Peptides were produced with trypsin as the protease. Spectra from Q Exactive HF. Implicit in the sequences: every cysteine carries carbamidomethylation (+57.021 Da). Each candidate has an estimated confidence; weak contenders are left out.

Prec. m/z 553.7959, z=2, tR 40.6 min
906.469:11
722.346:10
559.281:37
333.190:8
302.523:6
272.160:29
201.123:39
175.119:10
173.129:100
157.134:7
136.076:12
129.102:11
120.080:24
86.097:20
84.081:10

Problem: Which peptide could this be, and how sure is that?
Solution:
1. TVALYPEGTR (0.99)

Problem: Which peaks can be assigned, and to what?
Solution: a2 (173.129), b2 (201.123), y5 (559.281), b3 (272.160), L/I immonium (86.097), Y immonium (136.076), y8 (906.469), y1 (175.119), y6 (722.346), y3 (333.190)

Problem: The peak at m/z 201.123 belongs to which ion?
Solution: m/z 201.123 is identified as b2, representing the first 2 residues (TV), charge 1+.

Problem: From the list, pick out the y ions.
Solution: y1, y3, y5, y6 and y8.

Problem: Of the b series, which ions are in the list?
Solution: b2 and b3.